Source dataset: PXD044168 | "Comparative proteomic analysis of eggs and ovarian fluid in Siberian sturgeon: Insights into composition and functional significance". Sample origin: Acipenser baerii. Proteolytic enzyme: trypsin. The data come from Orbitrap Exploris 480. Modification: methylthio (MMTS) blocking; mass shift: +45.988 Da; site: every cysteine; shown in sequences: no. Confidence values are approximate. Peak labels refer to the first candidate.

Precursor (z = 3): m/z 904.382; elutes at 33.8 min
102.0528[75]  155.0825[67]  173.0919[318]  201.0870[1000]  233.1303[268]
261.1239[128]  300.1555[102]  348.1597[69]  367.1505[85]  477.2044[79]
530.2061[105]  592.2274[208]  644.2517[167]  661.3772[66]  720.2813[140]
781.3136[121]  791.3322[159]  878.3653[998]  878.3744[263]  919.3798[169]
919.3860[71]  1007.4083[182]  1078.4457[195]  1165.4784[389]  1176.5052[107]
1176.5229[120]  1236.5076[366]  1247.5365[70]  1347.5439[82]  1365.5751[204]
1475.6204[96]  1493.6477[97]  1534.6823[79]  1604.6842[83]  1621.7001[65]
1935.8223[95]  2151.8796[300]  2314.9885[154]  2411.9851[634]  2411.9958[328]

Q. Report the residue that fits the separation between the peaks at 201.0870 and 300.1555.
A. A difference of 99.0685 is observed; it matches valine (V), residue mass 99.0684.

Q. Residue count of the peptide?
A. It contains 24 residues.

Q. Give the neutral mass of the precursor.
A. Mass (neutral) 2710.124 Da, computed as (m/z − 1.00728) × 3.

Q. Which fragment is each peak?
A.
b2	201.0870
y7	878.3653
y21	2411.9851
y10	1165.4784
y11	1236.5076
a2	173.0919
y19	2151.8796
int. PY-CO	233.1303
int. PYSED	592.2274
y12	1365.5751
y9	1078.4457
y8	1007.4083
y5	644.2517
int. PYSEDQ	720.2813
int. PY	261.1239
y6	781.3136
y4	530.2061
b3	300.1555
b13	1475.6204
y17	1935.8223
y3	367.1505
y12-H2O	1347.5439
y22-NH3++	1247.5365
y14	1621.7001

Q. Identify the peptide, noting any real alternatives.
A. AEVPYSEDQAQQEASAEPHNYCAK
Estimated probability: 99%

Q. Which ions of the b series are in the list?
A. b2, b3 and b13.

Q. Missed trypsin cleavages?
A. None present.